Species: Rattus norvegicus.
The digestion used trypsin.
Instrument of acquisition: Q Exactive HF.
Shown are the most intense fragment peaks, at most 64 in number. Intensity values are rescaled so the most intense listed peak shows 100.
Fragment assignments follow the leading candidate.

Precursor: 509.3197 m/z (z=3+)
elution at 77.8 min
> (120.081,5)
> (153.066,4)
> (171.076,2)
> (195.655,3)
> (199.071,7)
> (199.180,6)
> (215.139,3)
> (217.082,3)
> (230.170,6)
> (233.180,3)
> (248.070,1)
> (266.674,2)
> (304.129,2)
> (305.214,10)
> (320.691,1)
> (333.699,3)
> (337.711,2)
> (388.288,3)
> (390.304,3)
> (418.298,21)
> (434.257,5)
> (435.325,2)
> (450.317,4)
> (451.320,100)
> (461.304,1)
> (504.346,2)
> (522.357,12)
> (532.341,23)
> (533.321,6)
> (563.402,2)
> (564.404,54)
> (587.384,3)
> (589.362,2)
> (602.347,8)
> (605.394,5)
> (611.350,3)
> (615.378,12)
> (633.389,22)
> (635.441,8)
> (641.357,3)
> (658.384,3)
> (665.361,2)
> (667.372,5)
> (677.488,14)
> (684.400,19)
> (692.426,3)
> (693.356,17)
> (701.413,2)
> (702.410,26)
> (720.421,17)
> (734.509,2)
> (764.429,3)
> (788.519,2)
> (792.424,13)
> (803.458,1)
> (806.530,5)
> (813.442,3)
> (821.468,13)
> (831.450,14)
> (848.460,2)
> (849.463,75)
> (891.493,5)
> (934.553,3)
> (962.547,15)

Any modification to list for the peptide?
Yes, it has a TMTpro tag on the N-terminus and a TMTpro tag on K8.

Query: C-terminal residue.
Lysine (K).

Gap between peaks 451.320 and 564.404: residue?
The two peaks differ by 113.084; this matches leucine or isoleucine (L/I), residue mass 113.084.

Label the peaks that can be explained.
m/z 451.32: y1
m/z 849.46: b5
m/z 564.40: y2
m/z 702.41: b4-H2O
m/z 532.34: b2
m/z 633.39: b3
m/z 418.30: b1
m/z 720.42: b4
m/z 962.55: b6
m/z 677.49: y3
m/z 831.45: b5-H2O
m/z 821.47: a5
m/z 615.38: b3-H2O
m/z 305.21: whole tag
m/z 199.07: SE-H2O internal
m/z 806.53: y4
m/z 605.39: a3
m/z 217.08: SE internal
m/z 934.55: a6
m/z 390.30: a1
m/z 692.43: a4
m/z 504.35: a2
m/z 788.52: y4-H2O

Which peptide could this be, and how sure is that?
#1 (+304.21)-LNTSELIK(+304.21): 99%

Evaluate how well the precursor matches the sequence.
Taking 509.3197 as the calculated m/z, the error equals 0.0 ppm.

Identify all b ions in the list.
b1, b2, b3, b4, b5 and b6.

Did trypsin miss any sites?
No, none.